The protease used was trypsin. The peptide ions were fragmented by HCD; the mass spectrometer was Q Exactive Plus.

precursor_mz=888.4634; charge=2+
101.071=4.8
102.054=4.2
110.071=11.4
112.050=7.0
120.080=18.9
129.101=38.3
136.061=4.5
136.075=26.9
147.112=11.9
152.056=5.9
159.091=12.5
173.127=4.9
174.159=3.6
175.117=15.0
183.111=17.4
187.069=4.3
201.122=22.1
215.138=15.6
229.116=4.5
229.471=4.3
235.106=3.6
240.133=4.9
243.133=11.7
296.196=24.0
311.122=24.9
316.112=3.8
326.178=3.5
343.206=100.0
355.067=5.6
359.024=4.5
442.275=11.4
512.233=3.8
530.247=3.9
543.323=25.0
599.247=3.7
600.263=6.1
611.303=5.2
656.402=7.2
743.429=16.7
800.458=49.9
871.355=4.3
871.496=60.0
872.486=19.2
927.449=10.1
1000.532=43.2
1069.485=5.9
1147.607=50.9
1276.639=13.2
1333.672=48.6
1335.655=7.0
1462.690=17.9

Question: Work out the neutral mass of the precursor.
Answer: The value is 1774.912 Da, the product of (m/z − 1.00728) and 2.

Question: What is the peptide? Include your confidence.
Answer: VTLEGEFEAGSITVPAR
Estimated probability: 99%

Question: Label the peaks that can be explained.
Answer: imm E at 102.054 | imm F at 120.080 | a2 at 173.127 | y1 at 175.117 | b2-18 at 183.111 | EG internal at 187.069 | b2 at 201.122 | TL internal at 215.138 | LE internal at 243.133 | b3-18 at 296.196 | EGE internal at 316.112 | y3-17 at 326.178 | y3 at 343.206 | y4 at 442.275 | y5 at 543.323 | b6-18 at 611.303 | y6 at 656.402 | y7 at 743.429 | y8 at 800.458 | y9 at 871.496 | y10 at 1000.532 | y11 at 1147.607 | y12 at 1276.639 | y13 at 1333.672 | y14 at 1462.690

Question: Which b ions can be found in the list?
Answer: b2.

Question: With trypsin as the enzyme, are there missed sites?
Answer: It has none.